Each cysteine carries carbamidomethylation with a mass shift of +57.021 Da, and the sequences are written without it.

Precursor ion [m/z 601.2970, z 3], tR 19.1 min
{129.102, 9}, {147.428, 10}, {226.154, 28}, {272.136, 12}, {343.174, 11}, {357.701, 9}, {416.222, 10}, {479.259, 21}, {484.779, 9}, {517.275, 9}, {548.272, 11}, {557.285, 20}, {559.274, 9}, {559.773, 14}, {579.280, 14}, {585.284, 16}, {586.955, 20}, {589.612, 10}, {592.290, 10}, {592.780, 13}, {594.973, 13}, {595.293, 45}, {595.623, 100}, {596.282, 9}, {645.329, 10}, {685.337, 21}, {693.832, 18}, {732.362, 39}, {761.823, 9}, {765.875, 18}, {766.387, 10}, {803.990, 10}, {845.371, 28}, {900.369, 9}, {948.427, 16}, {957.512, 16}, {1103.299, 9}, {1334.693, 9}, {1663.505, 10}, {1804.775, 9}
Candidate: RDWVQCPKSQTPGSR - 99%
Precursor error: +0.1 ppm
Peaks accounted for: y4 = 416.222, y5 = 517.275, y6 = 645.329, y7 = 732.362, y9 = 957.512, y9++ = 479.259, y10++ = 559.274, y13++ = 765.875, b2 = 272.136, b4 = 557.285, b5 = 685.337, b5++ = 343.174, b6 = 845.371, b9++ = 579.280, b11++ = 693.832, p-H2O+++ = 595.293, p-NH3+++ = 595.623, int. PK = 226.154

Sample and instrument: Fragmentation method: HCD. Material: synthetic peptides.